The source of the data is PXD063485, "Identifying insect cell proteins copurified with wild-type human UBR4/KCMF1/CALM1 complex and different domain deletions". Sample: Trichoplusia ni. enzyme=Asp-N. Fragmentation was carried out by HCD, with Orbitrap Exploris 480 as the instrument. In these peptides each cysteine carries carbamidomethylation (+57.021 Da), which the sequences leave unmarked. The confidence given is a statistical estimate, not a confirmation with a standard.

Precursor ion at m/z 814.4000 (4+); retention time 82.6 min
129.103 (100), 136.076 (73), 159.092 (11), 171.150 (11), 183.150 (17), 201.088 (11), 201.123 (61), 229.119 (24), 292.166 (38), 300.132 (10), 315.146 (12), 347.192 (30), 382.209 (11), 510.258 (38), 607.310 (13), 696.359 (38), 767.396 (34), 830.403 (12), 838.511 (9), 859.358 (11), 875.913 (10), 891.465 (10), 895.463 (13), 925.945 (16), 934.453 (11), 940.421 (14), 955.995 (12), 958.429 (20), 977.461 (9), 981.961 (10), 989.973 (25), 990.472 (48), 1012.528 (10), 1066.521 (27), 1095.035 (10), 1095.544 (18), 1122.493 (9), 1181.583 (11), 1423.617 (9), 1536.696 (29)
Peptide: DLYENHSVYSSQIKWQPIGNQASVYKEA (prob. 90%)
Modified residues: none
Error: +0.9 ppm
Share of listed intensity explained: 71%
Precursor neutral mass: 3253.571 Da
Ion assignments: y3 347.192; y4 510.258; y6 696.359; y7 767.396; y8 895.463; y10 1066.521; b2 229.119; b7 859.358; b8 958.429; b12 1423.617; b13 1536.696; b15++ 925.945; b16++ 989.973; b18++ 1095.035; y2-H2O 201.088; b8-H2O 940.421; a2 201.123; internal-YK 292.166; internal-GNQ 300.132; internal-WQ 315.146; internal-PIGN 382.209; imm Y 136.076; imm W 159.092; b16++ iso1 990.472; b18++ iso1 1095.544